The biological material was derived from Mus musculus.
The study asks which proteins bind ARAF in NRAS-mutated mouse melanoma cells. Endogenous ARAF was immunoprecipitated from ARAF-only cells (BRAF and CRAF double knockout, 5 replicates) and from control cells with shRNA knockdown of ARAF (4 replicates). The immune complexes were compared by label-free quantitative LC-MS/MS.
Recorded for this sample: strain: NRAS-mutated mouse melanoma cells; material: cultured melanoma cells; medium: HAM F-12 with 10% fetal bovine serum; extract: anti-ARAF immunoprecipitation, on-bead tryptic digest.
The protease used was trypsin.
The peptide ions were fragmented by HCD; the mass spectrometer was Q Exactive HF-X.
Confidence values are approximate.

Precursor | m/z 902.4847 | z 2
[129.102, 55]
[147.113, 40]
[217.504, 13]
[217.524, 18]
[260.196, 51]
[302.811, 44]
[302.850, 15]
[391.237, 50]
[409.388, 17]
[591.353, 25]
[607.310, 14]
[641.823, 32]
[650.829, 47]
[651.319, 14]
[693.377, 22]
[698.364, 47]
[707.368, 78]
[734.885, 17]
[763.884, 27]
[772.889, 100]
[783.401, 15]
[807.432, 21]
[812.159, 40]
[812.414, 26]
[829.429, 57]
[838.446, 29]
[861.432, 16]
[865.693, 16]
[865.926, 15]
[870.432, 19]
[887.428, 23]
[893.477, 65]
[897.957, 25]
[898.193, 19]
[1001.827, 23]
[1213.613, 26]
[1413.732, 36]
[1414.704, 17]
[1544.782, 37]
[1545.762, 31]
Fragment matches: y1 +K = 147.113, y2 +L = 260.196, y3 +M = 391.237, y5 +SL = 591.353, y7 +SE = 807.432, y16++ = 838.446, b12 = 1213.613, b12++ = 607.310, b13++ +S = 650.829, b14 +L = 1413.732, b14++ = 707.368, b15 +M = 1544.782, b15++ = 772.889, b16++ +L = 829.429, y1-H2O = 129.102, y8-NH3 = 861.432, b13-H2O++ = 641.823, b14-H2O++ = 698.364, b15-H2O++ = 763.884, p-H2O++ = 893.477
Ranking:
* KPRGTEGLSASESLMLK (highly likely)
Theoretical neutral mass: 1802.9560 Da
Cleavages seen: 7 of 16
Protein: E3 ubiquitin-protein ligase MYCBP2 (Mycbp2, Q7TPH6)
Protein positions: 2829-2845
Species: Mus musculus
Measured neutral mass: 1802.955 Da
Order not fixed by the main ion series: P2-A10, S11-E12